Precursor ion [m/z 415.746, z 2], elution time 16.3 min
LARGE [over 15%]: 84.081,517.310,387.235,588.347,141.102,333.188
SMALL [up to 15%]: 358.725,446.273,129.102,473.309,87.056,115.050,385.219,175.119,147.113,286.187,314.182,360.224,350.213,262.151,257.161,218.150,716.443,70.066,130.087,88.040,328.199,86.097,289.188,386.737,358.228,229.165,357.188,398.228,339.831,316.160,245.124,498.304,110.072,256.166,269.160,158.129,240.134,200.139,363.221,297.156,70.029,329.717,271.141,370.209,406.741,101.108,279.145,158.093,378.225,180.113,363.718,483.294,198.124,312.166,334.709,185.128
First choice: K(+114.04)AAIASR
Assignment confidence: 0.99
Modified residues: a diglycine remnant of ubiquitin on K1; Elemental formula: C34H63N13O11; Calculated mass: 829.4770 Da; Share of listed intensity explained: 34%; Cleavages seen: 6 of 6; Protein: High affinity immunoglobulin epsilon receptor subunit gamma (Fcer1g, P20491); Position in protein: 52-58; Species: Mus musculus; Order taken from the database: none
Ions assigned: y1 (175.119), y2 (262.151), y3 (333.188), y4 (446.273), y5 (517.310), y6 (588.347), b2 (314.182), b3 (385.219), b4 (498.304), y1-NH3 (158.093), y2-NH3 (245.124), y3-NH3 (316.160), b2-NH3 (297.156), a2 (286.187), parent-H2O^2 (406.741), AAI internal (256.166), immonium L/I (86.097)

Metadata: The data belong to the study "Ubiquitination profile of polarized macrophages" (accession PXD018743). The sample derives from Mus musculus. The sample was digested using trypsin. These are HCD spectra acquired on Q Exactive.